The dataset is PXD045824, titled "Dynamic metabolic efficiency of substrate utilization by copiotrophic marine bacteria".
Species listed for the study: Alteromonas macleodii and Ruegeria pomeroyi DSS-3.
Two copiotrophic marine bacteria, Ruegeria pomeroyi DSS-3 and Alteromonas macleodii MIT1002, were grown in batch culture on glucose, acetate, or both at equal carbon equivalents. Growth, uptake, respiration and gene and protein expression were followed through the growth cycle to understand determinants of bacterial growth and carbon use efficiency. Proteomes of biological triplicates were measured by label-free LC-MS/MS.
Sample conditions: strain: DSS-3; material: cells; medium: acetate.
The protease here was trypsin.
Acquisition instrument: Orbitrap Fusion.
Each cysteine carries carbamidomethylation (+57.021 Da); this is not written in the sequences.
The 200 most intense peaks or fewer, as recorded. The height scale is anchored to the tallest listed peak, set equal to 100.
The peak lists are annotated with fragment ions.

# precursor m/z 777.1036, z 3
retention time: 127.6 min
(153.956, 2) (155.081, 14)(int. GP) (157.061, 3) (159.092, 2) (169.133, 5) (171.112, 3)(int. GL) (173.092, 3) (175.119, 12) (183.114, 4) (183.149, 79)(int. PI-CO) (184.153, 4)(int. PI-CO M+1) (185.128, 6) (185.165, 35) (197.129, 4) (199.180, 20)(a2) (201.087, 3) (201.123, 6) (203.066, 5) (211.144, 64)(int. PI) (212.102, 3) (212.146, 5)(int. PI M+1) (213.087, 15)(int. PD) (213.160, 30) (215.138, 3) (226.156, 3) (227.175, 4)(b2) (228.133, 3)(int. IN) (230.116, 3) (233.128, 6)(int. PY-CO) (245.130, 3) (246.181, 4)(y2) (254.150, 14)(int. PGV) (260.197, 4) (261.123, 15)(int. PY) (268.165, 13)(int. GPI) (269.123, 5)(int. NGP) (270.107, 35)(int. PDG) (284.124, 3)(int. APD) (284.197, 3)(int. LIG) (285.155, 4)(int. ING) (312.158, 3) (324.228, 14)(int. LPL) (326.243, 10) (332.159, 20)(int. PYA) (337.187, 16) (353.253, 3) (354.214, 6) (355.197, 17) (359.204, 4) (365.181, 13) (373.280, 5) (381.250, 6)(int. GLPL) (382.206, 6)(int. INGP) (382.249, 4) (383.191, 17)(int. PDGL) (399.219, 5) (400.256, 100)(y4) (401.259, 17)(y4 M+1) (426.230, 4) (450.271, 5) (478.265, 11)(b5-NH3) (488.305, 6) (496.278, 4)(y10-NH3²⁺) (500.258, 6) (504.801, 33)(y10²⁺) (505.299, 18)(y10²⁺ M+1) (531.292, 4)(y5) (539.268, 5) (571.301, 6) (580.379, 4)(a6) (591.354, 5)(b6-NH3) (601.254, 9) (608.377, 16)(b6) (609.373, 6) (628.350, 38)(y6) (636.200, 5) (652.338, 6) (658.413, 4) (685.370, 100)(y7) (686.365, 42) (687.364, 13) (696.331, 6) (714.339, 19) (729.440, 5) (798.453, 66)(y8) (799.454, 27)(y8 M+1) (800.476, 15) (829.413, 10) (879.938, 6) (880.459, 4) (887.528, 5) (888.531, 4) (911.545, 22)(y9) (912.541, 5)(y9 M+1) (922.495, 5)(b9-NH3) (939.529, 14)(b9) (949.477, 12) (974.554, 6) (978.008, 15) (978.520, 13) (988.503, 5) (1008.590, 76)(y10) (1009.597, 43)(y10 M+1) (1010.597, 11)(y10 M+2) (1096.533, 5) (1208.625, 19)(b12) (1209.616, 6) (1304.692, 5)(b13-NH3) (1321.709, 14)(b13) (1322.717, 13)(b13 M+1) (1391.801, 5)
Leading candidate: IINGPIPYAPDGLPLIGPMPGVK [very strong]
Modified residues: none
Elemental formula: C110H177N25O28S
Monoisotopic mass: 2328.2916 Da
Mass error: -1.1 ppm
Explained intensity: 68%
Protein: Aminomethyl transferase family protein (SPO3400, Q5LN12)
Position in protein: 331-353
Organism: Ruegeria pomeroyi
Order not shown by the fragments: N3-I6, P7-A9, P10-G12, P20-G21, V22-K23